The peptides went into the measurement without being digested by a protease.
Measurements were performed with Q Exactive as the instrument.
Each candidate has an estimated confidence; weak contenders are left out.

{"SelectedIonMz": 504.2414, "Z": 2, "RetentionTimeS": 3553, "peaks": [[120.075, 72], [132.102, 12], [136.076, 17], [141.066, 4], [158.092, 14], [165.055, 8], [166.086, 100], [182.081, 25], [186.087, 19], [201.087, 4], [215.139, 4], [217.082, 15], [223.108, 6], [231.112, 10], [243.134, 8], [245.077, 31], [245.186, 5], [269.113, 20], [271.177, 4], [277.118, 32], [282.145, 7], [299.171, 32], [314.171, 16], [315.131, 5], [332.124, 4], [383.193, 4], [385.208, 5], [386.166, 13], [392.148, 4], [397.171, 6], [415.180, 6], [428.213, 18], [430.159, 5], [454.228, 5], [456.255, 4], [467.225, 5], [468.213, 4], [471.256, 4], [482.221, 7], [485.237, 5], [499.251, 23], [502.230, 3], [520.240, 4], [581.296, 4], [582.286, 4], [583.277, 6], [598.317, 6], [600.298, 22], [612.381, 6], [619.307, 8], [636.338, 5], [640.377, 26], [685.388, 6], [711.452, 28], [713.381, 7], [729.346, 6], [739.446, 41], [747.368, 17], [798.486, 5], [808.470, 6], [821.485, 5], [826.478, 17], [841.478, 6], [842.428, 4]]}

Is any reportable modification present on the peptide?
No, none to report.

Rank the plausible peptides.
{"NAIEAVDEF": "99%"}

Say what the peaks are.
m/z 158.092: a2
m/z 166.086: y1
m/z 186.087: b2
m/z 271.177: a3
m/z 277.118: y2-H2O
m/z 282.145: b3-NH3
m/z 299.171: b3
m/z 314.171: internal AIE
m/z 385.208: internal AIEA
m/z 392.148: y3-H2O
m/z 415.180: internal EAVD
m/z 428.213: b4
m/z 471.256: a5
m/z 482.221: b5-NH3
m/z 499.251: b5
m/z 581.296: b6-NH3
m/z 598.317: b6